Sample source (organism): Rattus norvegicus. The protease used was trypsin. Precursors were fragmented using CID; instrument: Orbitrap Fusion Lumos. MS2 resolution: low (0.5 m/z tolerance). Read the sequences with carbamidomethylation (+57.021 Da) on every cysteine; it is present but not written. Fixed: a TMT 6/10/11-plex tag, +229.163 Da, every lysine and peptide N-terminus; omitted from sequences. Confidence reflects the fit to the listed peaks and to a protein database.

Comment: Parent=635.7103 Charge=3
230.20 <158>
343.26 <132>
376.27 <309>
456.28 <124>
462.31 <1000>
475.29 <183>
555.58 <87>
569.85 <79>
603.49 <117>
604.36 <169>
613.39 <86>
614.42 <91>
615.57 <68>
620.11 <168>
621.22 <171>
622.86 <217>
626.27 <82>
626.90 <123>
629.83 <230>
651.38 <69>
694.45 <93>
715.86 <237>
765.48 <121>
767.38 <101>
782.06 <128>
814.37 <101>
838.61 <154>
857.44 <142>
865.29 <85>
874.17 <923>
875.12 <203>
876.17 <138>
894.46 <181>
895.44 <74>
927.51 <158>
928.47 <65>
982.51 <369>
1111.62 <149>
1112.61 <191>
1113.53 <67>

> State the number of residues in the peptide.
It contains 12 residues.

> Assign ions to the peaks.
b1 (343.26) | y1 (376.27) | b2 (456.28) | b6^2 (462.31) | y2 (475.29) | b8^2 (569.85) | y3 (604.36) | p-H2O^3 (629.83) | b9^2 (651.38) | b4-NH3 (694.45) | b10^2 (715.86) | b11^2 (765.48) | y4 (767.38) | y11^2 (782.06) | y6 (982.51)

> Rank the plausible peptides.
1) LIVRPDNTYEVK 99%

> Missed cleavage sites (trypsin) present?
None present.